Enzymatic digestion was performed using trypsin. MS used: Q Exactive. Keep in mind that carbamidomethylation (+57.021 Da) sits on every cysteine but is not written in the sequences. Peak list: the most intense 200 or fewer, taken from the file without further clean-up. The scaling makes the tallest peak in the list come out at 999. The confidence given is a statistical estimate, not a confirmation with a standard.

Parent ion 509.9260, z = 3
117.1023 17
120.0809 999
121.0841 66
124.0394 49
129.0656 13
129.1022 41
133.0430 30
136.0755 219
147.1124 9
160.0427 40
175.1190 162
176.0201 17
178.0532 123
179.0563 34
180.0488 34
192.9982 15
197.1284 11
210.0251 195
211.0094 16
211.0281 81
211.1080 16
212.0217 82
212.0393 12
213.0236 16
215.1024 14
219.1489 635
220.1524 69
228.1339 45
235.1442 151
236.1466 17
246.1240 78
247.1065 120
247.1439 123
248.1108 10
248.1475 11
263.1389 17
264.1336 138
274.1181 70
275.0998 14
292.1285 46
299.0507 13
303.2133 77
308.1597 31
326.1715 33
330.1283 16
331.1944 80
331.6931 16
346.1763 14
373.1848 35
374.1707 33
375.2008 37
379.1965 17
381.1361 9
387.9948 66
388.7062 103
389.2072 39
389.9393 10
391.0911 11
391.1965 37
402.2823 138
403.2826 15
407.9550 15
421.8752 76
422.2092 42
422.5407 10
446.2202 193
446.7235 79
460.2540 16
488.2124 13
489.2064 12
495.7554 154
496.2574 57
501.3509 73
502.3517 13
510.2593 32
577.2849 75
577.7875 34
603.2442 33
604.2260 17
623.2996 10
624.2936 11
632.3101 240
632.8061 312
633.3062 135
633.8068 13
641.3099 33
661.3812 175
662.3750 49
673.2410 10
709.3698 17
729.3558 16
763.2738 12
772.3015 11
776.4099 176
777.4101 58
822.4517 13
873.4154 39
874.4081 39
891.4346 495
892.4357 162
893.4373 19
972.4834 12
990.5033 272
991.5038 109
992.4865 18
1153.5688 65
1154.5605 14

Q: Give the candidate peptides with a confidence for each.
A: FVQYVDDCVVKR, probability 99%

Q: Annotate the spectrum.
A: 175.1190 [y1], 303.2133 [y2], 402.2823 [y3], 501.3509 [y4], 661.3812 [y5], 331.1944 [y5²⁺], 776.4099 [y6], 388.7062 [y6²⁺], 891.4346 [y7], 446.2202 [y7²⁺], 990.5033 [y8], 495.7554 [y8²⁺], 1153.5688 [y9], 577.2849 [y9²⁺], 641.3099 [y10²⁺], 247.1439 [b2], 375.2008 [b3], 874.4081 [y7-NH3], 632.3101 [y10-H2O²⁺], 632.8061 [y10-NH3²⁺], 219.1489 [a2], 215.1024 [int. VD], 228.1339 [int. VQ], 235.1442 [int. YV-CO], 263.1389 [int. YV], 264.1336 [int. QY-CO], 292.1285 [int. QY], 330.1283 [int. VDD], 391.0911 [int. DDC], 391.1965 [int. VQY], 120.0809 [Imm-F], 133.0430 [Imm-C(cam)], 136.0755 [Imm-Y], 121.0841 [Imm-F isotope], 220.1524 [a2 isotope], 236.1466 [int. YV-CO isotope], 248.1475 [b2 isotope], 331.6931 [y5²⁺ isotope], 389.2072 [y6²⁺ isotope], 403.2826 [y3 isotope], 446.7235 [y7²⁺ isotope], 496.2574 [y8²⁺ isotope], 502.3517 [y4 isotope], 577.7875 [y9²⁺ isotope], 633.3062 [y10-NH3²⁺ isotope], 633.8068 [y10-NH3²⁺ 2nd isotope], 777.4101 [y6 isotope], 892.4357 [y7 isotope], 893.4373 [y7 2nd isotope], 991.5038 [y8 isotope]

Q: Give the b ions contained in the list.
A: b2 and b3.